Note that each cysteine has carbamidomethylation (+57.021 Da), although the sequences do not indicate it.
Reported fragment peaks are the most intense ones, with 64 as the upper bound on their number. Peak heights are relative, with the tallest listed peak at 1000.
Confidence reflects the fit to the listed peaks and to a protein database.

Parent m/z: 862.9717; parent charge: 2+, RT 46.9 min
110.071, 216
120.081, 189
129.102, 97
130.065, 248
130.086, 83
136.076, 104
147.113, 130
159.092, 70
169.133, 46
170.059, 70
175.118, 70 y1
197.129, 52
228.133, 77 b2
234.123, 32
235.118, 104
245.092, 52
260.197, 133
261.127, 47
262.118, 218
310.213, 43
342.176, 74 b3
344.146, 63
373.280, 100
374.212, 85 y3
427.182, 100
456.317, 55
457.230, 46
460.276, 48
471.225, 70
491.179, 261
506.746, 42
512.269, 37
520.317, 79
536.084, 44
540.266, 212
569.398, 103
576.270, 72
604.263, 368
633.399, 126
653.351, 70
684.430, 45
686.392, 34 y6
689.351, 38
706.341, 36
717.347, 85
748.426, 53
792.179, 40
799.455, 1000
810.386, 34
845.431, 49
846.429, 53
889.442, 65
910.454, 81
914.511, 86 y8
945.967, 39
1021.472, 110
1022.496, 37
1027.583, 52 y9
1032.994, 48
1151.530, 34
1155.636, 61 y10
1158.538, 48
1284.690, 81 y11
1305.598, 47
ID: INNVEQLDLALQQAR
How sure: 0.90
Molecular formula: C73H125N23O25; Calculated monoisotopic mass: 1723.9217 Da

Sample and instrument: The protease used was trypsin. Acquisition: HCD on Q Exactive.